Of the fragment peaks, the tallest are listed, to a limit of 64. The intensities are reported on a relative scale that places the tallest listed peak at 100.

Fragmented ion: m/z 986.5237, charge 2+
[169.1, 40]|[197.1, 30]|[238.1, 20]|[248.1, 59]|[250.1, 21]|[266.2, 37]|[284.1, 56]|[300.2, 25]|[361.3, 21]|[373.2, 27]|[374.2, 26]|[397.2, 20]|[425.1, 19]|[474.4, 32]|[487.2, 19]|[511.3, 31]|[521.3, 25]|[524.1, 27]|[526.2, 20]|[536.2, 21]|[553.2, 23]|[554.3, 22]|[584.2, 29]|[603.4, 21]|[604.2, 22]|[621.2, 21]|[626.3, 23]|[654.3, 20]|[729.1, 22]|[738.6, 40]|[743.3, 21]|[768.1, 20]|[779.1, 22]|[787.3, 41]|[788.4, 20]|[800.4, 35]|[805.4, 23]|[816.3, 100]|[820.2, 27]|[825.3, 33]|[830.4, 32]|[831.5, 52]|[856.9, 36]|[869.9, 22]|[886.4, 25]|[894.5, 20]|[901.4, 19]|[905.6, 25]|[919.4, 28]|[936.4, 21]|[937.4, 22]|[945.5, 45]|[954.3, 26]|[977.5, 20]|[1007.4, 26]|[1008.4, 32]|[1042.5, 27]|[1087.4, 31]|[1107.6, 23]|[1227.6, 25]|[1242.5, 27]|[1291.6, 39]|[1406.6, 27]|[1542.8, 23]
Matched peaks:
y2 +TK: 248.1
y3 +I: 361.3
y4 +L: 474.4
y5 +E: 603.4
y8 +GGI: 830.4
y12: 1291.6
y17²⁺: 901.4
b8: 738.6
b3-H2O: 250.1
Peptide matches: {"GIPVSLNGQEM[Oxidation]GGIELITK": 0.90}
Formula: C85H146N22O29S; Theoretical neutral mass: 1971.0347 Da; Cleavages seen: 8 of 18; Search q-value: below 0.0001; From protein: Argininosuccinate synthase (argG, Q117P0); Precursor neutral mass: 1971.033 Da

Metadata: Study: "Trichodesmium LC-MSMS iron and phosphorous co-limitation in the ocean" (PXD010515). Species: Trichodesmium erythraeum IMS101. Sample details: strain: IMS101. The proteins were cleaved with trypsin. The data come from Orbitrap Fusion. Expect fragment mass errors of up to 0.5 m/z.